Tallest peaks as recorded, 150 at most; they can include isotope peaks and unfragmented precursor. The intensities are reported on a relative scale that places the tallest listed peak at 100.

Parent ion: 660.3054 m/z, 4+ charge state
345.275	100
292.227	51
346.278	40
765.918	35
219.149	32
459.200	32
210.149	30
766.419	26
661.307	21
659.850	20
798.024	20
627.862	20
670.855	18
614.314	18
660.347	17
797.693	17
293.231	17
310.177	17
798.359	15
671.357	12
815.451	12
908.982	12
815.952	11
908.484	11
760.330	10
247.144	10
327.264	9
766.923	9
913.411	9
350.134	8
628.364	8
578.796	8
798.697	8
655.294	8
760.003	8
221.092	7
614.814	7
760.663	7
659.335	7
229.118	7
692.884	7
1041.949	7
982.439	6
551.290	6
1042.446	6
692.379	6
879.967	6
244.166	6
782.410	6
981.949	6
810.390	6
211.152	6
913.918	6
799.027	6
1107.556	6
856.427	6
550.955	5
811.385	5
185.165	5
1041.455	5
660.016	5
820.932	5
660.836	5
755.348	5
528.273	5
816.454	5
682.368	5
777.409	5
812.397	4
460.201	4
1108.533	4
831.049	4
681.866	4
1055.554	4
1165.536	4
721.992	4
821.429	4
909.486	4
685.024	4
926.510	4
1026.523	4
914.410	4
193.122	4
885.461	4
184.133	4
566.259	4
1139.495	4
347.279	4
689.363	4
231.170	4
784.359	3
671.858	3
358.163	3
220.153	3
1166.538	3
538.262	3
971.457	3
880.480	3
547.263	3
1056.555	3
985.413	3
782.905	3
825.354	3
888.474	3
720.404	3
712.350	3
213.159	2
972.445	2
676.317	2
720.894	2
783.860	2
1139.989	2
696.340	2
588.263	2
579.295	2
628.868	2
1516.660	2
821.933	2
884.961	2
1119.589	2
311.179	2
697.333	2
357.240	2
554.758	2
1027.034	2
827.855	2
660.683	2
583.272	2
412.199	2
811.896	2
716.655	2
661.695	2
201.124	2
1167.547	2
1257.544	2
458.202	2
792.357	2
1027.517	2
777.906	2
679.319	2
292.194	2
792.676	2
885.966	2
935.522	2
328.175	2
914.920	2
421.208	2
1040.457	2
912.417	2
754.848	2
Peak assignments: 310.177 y2 +YK, 856.427 y6, 971.457 y7 +D, 1108.533 y8 +H, 554.758 y8 2+, 1165.536 y9 +G, 583.272 y9 2+, 676.317 y10 2+ +W, 783.860 y12 2+ +SQ, 913.411 y14 2+ +C[+57.0215]V, 981.949 y15 2+ +H, 1139.495 y18 2+ +DEA, 760.003 y18 3+, 797.693 y19 3+ +I, 247.144 b2 +FV, 972.445 b8, 831.049 b20 3+, 825.354 b14-NH3 2+, 219.149 a2, 220.153 a2 13C, 311.179 y2 13C, 784.359 y12 2+ 13C, 798.024 y19 3+ 13C, 798.359 y19 3+ 13C2, 798.697 y19 3+ 13C3, 913.918 y14 2+ 13C, 1139.989 y18 2+ 13C, 1166.538 y9 13C, 1167.547 y9 13C2
Suggested sequence: FVIDEAHC[+57.0215]VSQWGHDFRQDYK selected as M+1 [90%]
Calculated monoisotopic mass: 2636.1867 Da
Share of listed intensity explained: 18%
Precursor neutral mass: 2637.192 Da (M+1 peak)
Residues whose order the peaks leave open: F1-V2, D4-A6, S10-Q11, F16-D19

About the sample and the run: organism=Homo sapiens. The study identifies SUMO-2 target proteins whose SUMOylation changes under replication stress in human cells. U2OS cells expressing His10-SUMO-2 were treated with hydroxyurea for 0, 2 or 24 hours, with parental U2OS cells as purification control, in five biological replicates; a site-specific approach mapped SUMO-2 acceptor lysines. Sample details: strain: U2OS; treatment: untreated; time: 0 h; extract: His10-SUMO-2 conjugate purification (denaturing). Cleavage enzyme: trypsin. Fragmented by HCD.